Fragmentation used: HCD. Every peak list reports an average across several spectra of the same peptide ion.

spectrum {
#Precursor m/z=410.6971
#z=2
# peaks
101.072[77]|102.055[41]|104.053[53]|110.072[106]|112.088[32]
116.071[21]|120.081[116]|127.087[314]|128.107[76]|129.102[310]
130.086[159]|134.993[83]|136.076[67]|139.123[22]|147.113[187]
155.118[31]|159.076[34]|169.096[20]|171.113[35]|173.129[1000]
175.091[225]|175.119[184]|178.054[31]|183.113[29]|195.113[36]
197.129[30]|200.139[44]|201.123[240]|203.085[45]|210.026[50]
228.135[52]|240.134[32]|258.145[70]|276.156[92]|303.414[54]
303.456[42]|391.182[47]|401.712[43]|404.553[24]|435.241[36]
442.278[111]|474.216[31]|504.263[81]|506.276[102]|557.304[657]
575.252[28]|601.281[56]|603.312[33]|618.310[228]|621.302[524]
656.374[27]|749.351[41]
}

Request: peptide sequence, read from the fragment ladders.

Neutral precursor mass: 819.380 Da, from m/z 410.6971 at charge 2+.

y ions, from the C-terminus, starting at water plus a proton (19.018):
y1 147.113: +128.095 = K
y2 276.156: +129.043 = E
y3 391.182: +115.026 = D
y4 504.263: +113.081 = L/I
y5 618.310: +114.047 = N
y6 749.351: +131.041 = M
Taking the last y ion from MH+ leaves 71.04 = A

The peptide matched here is AMNLDEK; its mass is calculated as 819.380 Da. The steps do not tell L from I, so the letters chosen there are not shown by the ladders.

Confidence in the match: 99%
Fragment annotation: y1 (147.113) | y2 (276.156) | y3 (391.182) | y4 (504.263) | y5 (618.310) | y6 (749.351) | b2 (203.085) | y1-H2O (129.102) | y1-NH3 (130.086) | y2-H2O (258.145) | y5-NH3 (601.281) | a2 (175.091) | imm E (102.055) | imm M (104.053)